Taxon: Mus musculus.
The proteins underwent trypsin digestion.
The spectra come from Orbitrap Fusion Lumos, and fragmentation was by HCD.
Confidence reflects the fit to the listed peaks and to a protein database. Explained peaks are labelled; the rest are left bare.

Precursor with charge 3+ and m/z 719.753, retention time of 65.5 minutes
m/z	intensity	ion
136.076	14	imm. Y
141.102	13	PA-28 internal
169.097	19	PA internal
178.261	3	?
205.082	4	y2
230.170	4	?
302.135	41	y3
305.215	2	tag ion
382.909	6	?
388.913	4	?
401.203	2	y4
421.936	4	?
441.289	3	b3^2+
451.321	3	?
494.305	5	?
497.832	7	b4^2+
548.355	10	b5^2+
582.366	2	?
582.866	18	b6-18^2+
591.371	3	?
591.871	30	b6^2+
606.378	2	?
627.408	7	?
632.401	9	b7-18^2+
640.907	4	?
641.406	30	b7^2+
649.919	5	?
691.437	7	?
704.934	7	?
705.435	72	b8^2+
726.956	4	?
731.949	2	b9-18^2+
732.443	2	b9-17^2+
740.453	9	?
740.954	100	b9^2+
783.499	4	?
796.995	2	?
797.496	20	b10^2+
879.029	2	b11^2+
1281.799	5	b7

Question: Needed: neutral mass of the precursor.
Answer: 2156.237 Da, found by subtracting 1.00728 from the m/z and multiplying the difference by 3.

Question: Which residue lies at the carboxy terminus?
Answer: D, that is, aspartate.

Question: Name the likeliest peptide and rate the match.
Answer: {"[TMTpro]-K[TMTpro]GSITSVQAIYVPAD": "99%"}